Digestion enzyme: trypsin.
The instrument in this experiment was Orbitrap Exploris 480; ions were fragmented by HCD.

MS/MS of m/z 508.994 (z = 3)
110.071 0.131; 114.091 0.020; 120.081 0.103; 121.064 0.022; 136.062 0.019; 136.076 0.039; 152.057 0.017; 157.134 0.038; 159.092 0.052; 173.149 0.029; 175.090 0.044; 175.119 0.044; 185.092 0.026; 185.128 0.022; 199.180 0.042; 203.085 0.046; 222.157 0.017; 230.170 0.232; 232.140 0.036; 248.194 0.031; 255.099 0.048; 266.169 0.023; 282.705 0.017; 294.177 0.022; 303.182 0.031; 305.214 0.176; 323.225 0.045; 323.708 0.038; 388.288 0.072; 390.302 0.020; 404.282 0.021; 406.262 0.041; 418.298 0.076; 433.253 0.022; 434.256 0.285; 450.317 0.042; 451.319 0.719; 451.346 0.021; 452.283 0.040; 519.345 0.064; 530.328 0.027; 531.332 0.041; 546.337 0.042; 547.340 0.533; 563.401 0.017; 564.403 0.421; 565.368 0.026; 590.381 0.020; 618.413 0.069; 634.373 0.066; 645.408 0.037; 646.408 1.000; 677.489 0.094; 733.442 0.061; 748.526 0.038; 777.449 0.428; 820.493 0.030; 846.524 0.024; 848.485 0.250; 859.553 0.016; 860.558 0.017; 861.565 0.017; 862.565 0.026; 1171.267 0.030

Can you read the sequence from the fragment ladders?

The precursor, m/z 508.994 with charge state 3+, has neutral mass 1523.960 Da.

y ladder as read from the C-terminus, with water plus a proton (19.018) as the base:
y1 451.319: +432.301 = K(+304.21)
y2 564.403: +113.084 = L/I
y3 677.489: +113.086 = L/I
y4 748.526: +71.037 = A
Whole peptide (MH+) minus the last y ion: 776.44 = residues left unassigned

b-ion series, N-terminus onward, starting at 1.007 (a proton):
b1 434.256: +433.249 = E with the terminal +304.21
b2 547.340: +113.084 = L/I
b3 646.408: +99.068 = V
b4 777.449: +131.041 = M
b5 848.485: +71.036 = A
The gap from the last b ion to the whole peptide (MH+, less water) is 658.47, which corresponds to residues left unassigned

The matching peptide is (+304.21)-ELVMALLK(+304.21); 1523.961 Da is its calculated mass. The masses do not tell L from I, so that choice is not read from the ladders.

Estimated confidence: confident
Ions assigned: 451.319: y1+; 564.403: y2+; 282.705: y2++; 677.489: y3+; 748.526: y4+; 434.256: b1+; 547.340: b2+; 646.408: b3+; 777.449: b4+; 848.485: b5+; 406.262: a1+; 519.345: a2+; 618.413: a3+; 820.493: a5+; 157.134: internal-AL-CO; 175.090: internal-MA-CO; 185.128: internal-AL; 203.085: internal-MA; 305.214: whole tag